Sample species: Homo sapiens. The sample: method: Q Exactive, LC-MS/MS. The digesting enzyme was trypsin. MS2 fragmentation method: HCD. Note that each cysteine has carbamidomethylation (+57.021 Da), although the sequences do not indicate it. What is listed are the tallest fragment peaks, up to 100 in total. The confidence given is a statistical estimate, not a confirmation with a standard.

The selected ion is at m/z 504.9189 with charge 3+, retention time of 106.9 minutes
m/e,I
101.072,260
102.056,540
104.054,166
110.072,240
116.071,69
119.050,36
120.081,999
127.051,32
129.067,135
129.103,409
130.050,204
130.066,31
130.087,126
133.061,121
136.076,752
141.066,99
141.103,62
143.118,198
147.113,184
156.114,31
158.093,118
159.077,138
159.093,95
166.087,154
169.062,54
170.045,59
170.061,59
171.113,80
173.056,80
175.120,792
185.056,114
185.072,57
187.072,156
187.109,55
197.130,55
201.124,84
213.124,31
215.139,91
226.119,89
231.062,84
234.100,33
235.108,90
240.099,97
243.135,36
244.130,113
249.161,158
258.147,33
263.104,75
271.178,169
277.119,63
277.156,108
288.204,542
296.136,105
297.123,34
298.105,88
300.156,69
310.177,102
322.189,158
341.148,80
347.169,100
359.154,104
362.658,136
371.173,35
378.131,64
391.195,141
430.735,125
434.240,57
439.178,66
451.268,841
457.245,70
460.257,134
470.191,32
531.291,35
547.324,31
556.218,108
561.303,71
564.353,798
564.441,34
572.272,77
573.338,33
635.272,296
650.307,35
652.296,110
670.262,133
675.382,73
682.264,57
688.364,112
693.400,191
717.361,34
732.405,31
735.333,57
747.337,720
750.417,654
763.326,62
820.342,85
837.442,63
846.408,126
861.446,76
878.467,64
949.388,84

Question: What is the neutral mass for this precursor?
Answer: 1511.735 Da = 3 × (m/z − 1.00728).

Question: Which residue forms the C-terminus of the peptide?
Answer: Residue: arginine (R).

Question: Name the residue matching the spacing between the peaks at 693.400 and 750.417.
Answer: For a gap of 57.017, the match is glycine (G), with residue mass 57.021.

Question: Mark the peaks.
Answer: {"y1+": 175.12, "y2+": 288.20, "y3+": 451.27, "y4+": 564.35, "y5+": 693.40, "y6+": 750.42, "y7+": 878.47, "b2+": 244.13, "b3+": 359.15, "b5+": 635.27, "b6+": 763.33, "b7+": 820.34, "b8+": 949.39, "y1-NH3+": 158.09, "y2-NH3+": 271.18, "y3-NH3+": 434.24, "y4-NH3+": 547.32, "y5-H2O+": 675.38, "y6-H2O+": 732.41, "y7-NH3+": 861.45, "y7-H2O++": 430.74, "b2-H2O+": 226.12, "b3-H2O+": 341.15, "a6+": 735.33, "GE-CO internal": 159.08, "GE-H2O internal": 169.06, "GE internal": 187.07, "EL-CO internal": 215.14, "N[Deamidated]D internal": 231.06, "DF-CO internal": 235.11, "EL internal": 243.14, "LY-CO internal": 249.16, "DF internal": 263.10, "FE internal": 277.12, "LY internal": 277.16, "GEL internal": 300.16, "N[Deamidated]DF internal": 378.13, "imm. Q": 101.07, "imm. E": 102.06, "imm. F": 120.08, "imm. Y": 136.08}

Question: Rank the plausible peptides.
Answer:
1. KN[Deamidated]DFEQGELYLR, 0.99

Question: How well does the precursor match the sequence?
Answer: Calculated m/z 504.9158 implies an error of +6.1 ppm.

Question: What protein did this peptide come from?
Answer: Serine beta-lactamase-like protein LACTB, mitochondrial (LACTB, P83111), residues 284 to 295.